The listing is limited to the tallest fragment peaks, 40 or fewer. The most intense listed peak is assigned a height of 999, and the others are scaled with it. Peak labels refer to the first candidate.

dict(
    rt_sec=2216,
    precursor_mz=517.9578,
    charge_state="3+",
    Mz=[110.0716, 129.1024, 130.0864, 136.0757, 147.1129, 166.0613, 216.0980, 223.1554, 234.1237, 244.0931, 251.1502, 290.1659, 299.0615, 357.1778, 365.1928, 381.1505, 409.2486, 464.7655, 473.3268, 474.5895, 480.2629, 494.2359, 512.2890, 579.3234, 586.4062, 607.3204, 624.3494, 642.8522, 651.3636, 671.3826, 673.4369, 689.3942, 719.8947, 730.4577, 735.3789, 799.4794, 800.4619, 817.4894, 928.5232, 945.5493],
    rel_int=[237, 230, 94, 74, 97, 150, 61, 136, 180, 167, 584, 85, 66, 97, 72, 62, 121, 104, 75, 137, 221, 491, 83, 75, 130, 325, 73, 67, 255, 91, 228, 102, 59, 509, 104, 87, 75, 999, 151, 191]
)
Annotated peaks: 147.1129 -> y1 +K | 586.4062 -> y5 | 673.4369 -> y6 +S | 730.4577 -> y7 +G | 817.4894 -> y8 +S | 409.2486 -> y8^2 | 945.5493 -> y9 +Q | 651.3636 -> y12^2 +NEL | 719.8947 -> y13^2 +H | 480.2629 -> y13^3 | 251.1502 -> b2 +LH | 365.1928 -> b3 +N | 494.2359 -> b4 +E | 607.3204 -> b5 +L | 735.3789 -> b6 +Q | 129.1024 -> y1-H2O | 130.0864 -> y1-NH3 | 799.4794 -> y8-H2O | 800.4619 -> y8-NH3 | 928.5232 -> y9-NH3 | 464.7655 -> y9-NH3^2 | 642.8522 -> y12-NH3^2 | 223.1554 -> a2 | 579.3234 -> a5 | 216.0980 -> QS internal | 244.0931 -> NE internal | 357.1778 -> NEL internal | 381.1505 -> HNE internal | 110.0716 -> imm. H
Peptide call: LHNELQSGSLRLGK, 0.99
Modified residues: none
Formula: C66H114N22O21
Precursor mass error: -0.8 ppm
Matched intensity: 84%
Taxon: Homo sapiens
Measured neutral mass: 1550.852 Da

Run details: Taxonomy: Homo sapiens. Sample details: strain: U2OS; treatment: hydroxyurea; time: 2 h; extract: His10-SUMO-2 conjugate purification (denaturing). The digestion used trypsin. The spectra were recorded with HCD fragmentation.